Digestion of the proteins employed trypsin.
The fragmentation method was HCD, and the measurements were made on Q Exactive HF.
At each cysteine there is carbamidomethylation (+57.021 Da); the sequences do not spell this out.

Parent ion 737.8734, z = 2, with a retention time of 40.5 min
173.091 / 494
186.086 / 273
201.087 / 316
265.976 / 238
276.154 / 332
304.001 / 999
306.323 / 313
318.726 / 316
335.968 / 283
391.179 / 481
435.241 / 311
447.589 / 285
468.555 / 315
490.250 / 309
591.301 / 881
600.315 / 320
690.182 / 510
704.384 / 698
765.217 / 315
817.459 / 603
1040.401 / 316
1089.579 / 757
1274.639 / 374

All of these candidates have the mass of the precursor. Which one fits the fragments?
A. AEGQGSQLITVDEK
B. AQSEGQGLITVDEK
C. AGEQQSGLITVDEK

A
b and y ions with a match: 9 for A, 6 for B and 7 for C.

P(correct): 0.99
Fragment ions: 276.15 y(2)+ | 391.18 y(3)+ | 490.25 y(4)+ | 591.30 y(5)+ | 704.38 y(6)+ | 817.46 y(7)+ | 1089.58 y(10)+ | 1274.64 y(12)+ | 201.09 b(2)+ | 600.32 y(11)-H2O++ | 173.09 a(2)+ | 186.09 int. GQ